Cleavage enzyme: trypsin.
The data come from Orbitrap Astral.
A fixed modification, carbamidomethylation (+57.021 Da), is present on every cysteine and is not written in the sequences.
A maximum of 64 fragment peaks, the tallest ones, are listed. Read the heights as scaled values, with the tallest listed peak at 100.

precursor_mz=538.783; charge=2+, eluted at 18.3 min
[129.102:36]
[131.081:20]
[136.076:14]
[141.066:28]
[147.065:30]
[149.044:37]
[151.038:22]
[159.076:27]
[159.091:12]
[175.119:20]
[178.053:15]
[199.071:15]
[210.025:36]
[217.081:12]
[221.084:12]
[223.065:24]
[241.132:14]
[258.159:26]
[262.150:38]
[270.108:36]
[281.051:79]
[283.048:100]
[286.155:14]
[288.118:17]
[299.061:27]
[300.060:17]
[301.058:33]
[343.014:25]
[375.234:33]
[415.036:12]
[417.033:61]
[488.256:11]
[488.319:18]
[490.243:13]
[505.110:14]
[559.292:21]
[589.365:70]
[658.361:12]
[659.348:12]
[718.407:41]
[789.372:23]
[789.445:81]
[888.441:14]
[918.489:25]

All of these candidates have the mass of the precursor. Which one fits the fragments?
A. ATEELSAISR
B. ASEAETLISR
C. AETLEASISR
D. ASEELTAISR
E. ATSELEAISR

B; ASEAETLISR.

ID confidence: near certain, 99%
Peak identities:
| m/z | ion |
|---|---|
| 131.081 | a2 |
| 141.066 | b2-H2O |
| 159.076 | b2 |
| 175.119 | y1 |
| 262.150 | y2 |
| 270.108 | b3-H2O |
| 288.118 | b3 |
| 375.234 | y3 |
| 488.319 | y4 |
| 589.365 | y5 |
| 718.407 | y6 |
| 789.445 | y7 |
| 918.489 | y8 |